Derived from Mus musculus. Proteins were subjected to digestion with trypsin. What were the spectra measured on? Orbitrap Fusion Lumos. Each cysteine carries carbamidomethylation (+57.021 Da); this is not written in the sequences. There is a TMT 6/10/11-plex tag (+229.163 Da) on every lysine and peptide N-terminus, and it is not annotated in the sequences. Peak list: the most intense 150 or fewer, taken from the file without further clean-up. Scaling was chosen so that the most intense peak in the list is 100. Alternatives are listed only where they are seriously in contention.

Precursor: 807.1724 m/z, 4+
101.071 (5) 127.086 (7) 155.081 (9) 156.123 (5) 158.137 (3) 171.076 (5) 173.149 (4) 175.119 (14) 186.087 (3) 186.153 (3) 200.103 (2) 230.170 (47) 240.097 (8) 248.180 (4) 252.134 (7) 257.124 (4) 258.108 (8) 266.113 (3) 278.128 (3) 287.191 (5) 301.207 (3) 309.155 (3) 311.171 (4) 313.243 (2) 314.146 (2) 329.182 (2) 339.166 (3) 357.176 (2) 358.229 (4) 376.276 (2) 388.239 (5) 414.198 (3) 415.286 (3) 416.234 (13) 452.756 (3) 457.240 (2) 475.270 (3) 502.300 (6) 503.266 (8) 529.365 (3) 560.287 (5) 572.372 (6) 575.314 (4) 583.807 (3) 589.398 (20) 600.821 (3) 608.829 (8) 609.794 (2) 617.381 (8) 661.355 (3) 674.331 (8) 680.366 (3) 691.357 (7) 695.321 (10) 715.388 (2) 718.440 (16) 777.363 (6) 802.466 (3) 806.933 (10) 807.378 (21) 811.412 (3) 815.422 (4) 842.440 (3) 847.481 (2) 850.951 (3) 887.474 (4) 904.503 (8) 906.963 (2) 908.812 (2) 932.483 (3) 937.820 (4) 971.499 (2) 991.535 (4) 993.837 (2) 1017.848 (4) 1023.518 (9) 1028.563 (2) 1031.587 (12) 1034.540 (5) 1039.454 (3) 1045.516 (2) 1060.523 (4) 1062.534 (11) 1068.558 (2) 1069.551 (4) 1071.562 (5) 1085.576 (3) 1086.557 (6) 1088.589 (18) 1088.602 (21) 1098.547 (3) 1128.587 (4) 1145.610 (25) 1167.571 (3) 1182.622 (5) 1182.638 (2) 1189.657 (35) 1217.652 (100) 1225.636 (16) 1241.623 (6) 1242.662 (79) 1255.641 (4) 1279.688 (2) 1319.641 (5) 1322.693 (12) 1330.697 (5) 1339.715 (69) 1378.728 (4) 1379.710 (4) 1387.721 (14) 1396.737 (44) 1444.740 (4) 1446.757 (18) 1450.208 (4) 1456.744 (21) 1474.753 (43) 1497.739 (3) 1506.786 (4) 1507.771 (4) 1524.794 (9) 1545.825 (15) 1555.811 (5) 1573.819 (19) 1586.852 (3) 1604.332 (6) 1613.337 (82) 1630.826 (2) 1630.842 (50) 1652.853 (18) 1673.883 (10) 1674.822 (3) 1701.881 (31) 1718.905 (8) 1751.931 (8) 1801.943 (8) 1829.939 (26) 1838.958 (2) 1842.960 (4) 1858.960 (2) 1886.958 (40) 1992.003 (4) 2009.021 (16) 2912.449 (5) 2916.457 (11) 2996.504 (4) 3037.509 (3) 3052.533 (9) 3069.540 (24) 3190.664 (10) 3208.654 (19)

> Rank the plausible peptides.
GESGNKGEP[+15.9949]GSVGAQGPPGPSGEEGKR
Est. probability: 90%

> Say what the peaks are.
imm(Q) = 101.07 | internal-GP-CO = 127.09 | internal-GP = 155.08 | internal-P[+15.9949]G = 171.08 | y1+ = 175.12 | internal-QG = 186.09 | internal-AQ = 200.10 | tag ion = 230.17 | internal-P[+15.9949]GS-H2O = 240.10 | internal-GPP = 252.13 | internal-GAQ = 257.12 | internal-P[+15.9949]GS = 258.11 | b1+ = 287.19 | internal-GPPG = 309.16 | internal-GAQG = 314.15 | internal-PGPS = 339.17 | internal-P[+15.9949]GSV = 357.18 | a2+ = 388.24 | internal-P[+15.9949]GSVG = 414.20 | internal-KG = 415.29 | b2+ = 416.23 | y6++ = 452.76 | a3+ = 475.27 | b3+ = 503.27 | b4+ = 560.29 | y3-NH3+ = 572.37 | y3+ = 589.40 | b8-NH3++ = 600.82 | y11-H2O++ = 661.36 | b5+ = 674.33 | y4+ = 718.44 | b14-H2O++ = 842.44 | y5+ = 847.48 | y6-NH3+ = 887.47 | y6+ = 904.50 | b15-NH3++ = 906.96 | y7+ = 991.54 | b26+++ = 1017.85 | b6+ = 1031.59 | b19++ = 1069.55 | y8-NH3+ = 1071.56 | y8+ = 1088.59 | b7+ = 1088.60 | y9-NH3+ = 1128.59 | y9+ = 1145.61 | a8+ = 1189.66 | b8+ = 1217.65 | y10-NH3+ = 1225.64 | y10+ = 1242.66 | y11-NH3+ = 1322.69 | b9+ = 1330.70 | y11+ = 1339.72 | y12-H2O+ = 1378.73 | y12-NH3+ = 1379.71 | b10+ = 1387.72 | y12+ = 1396.74 | a11+ = 1446.76 | b11-H2O+ = 1456.74 | b11+ = 1474.75 | y13-H2O+ = 1506.79 | y13-NH3+ = 1507.77 | y13+ = 1524.79 | a12+ = 1545.83 | b12-H2O+ = 1555.81 | b12+ = 1573.82 | parent++ = 1613.34 | b13+ = 1630.84 | y15+ = 1652.85 | a14+ = 1673.88 | b14+ = 1701.88 | y16+ = 1751.93 | a15+ = 1801.94 | b15+ = 1829.94 | y17+ = 1838.96 | a16+ = 1858.96 | b16+ = 1886.96 | y19-NH3+ = 1992.00 | y19+ = 2009.02

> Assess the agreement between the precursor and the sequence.
Error -0.8 ppm vs. calculated m/z 807.1730.

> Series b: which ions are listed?
b1, b2, b3, b4, b5, b6, b7, b8, b9, b10, b11, b12, b13, b14, b15, b16, b19 and b26.

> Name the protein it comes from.
Collagen alpha-2(I) chain (Col1a2, Q01149), residues 361 to 387.

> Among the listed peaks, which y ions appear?
y1, y3, y4, y5, y6, y7, y8, y9, y10, y11, y12, y13, y15, y16, y17 and y19.